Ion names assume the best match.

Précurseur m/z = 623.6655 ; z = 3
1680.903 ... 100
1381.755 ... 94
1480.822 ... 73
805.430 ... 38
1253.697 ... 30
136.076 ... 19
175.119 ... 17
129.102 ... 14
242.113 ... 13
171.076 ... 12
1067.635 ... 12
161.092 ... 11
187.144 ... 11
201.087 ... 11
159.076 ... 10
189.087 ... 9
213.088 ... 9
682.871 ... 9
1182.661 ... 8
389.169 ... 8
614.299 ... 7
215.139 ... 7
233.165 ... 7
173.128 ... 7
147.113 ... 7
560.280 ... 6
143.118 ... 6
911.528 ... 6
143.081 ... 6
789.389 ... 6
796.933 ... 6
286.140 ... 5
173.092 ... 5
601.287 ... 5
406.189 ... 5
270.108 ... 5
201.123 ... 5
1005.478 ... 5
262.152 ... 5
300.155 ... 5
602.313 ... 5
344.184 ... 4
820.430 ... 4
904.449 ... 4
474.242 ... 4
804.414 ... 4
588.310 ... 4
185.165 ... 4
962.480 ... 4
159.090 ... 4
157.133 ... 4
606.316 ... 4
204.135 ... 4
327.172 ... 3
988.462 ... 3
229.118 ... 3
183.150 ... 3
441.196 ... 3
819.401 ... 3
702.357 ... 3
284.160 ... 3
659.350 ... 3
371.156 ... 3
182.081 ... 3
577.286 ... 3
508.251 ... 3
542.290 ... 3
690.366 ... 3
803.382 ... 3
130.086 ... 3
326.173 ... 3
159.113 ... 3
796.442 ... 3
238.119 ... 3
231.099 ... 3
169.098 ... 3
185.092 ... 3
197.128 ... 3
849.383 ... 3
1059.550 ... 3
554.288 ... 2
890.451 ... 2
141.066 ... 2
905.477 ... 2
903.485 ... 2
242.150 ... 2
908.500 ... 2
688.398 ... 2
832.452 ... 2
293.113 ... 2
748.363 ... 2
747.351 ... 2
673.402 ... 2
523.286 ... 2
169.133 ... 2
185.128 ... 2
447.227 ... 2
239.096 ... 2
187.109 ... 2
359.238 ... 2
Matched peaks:
* 175.119 = y1
* 359.238 = y3
* 911.528 = y9
* 1067.635 = y10
* 1182.661 = y11
* 1253.697 = y12
* 1381.755 = y13
* 1480.822 = y14
* 805.430 = y15^2
* 1680.903 = y16
* 189.087 = b2
* 389.169 = b4
* 682.871 = y13-NH3^2
* 171.076 = b2-H2O
* 242.113 = b3-H2O
* 371.156 = b4-H2O
* 161.092 = a2
* 143.081 = AA internal
* 157.133 = AL-CO internal
* 169.098 = PA internal
* 173.092 = TA internal
* 185.128 = AL internal
* 201.087 = AE internal
* 201.123 = EV-CO internal
* 229.118 = EV internal
* 300.155 = AEV internal
Sequence: STAEVQADRPAAALELAR (very high)
Elemental formula: C78H133N25O28; Mass error: -0.3 ppm; Explained intensity: 61%; Bond coverage: 10 of 17; Measured neutral mass: 1867.975 Da; Order not fixed by the main ion series: S1-T2, P10-E15, L16-A17

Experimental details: Sample origin: Pseudomonas aeruginosa BWHPSA046. The sample: strain: PAO1; material: total cell lysate; extract: streptavidin enrichment of desthiobiotin-clicked proteins. The peptides come from proteins digested with trypsin. Data acquired on Q Exactive Plus. Note that fragments of known charge are reported as if singly charged.